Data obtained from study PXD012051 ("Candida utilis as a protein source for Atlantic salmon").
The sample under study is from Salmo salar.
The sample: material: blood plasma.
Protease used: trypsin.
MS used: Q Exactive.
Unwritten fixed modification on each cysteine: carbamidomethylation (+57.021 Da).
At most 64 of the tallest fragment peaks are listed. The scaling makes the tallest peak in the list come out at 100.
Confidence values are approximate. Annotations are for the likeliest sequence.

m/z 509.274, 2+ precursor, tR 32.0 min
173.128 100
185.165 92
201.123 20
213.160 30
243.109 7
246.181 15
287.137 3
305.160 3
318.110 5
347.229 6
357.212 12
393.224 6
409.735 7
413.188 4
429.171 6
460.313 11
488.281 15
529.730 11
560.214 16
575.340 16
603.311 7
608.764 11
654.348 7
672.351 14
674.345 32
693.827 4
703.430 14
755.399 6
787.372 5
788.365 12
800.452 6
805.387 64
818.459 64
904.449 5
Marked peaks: 246.181 -> y2 +VK, 488.281 -> y4 +NQ, 603.311 -> y5 +D, 674.345 -> y6 +A, 805.387 -> y7 +M, 904.449 -> y8 +V, 213.160 -> b2 +IV, 357.212 -> y3-NH3, 787.372 -> y7-H2O, 788.365 -> y7-NH3, 185.165 -> a2, 243.109 -> internal NQ, 318.110 -> internal MAD, 429.171 -> internal ADNQ
Potential peptides:
  IVMADNQVK - near certain, 99%
Formula: C43H76N12O14S
Intensity explained: 48%
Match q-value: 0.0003
Protein: Apolipoprotein B-100 (LOC123723740, A0A1S3M8S7)
Protein's organism: Salmo salar
Measured neutral mass: 1016.533 Da
Another precursor seems to contribute: SIDKDLTVK [z=2] - 201.123 -> b2, 347.229 -> y3, 460.313 -> y4, 575.340 -> y5, 672.351 -> b6, 703.430 -> y6, 818.459 -> y7